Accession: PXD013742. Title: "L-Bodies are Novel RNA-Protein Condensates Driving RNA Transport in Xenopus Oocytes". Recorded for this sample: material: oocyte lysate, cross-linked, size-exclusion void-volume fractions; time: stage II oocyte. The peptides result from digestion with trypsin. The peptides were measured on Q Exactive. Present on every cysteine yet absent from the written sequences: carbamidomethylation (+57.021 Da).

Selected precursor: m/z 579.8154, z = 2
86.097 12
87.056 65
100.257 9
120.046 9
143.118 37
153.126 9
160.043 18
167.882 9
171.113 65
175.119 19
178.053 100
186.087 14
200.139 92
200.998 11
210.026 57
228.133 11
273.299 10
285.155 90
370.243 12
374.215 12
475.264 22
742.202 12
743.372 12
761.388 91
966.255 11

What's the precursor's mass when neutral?
First m/z − 1.00728, then × 2: 1157.616 Da.

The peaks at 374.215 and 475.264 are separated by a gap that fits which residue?
Delta = 101.049; match: threonine (T) (residue mass 101.048).

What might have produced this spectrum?
VANIGTQTAGAR (confidence 0.99)

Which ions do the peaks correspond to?
immonium L/I (86.097), immonium N (87.056), a(2) (143.118), b(2) (171.113), y(1) (175.119), int. AN (186.087), int. NI-CO (200.139), int. NI (228.133), b(3) (285.155), y(4) (374.215), y(5) (475.264), y(8)-H2O (743.372), y(8) (761.388)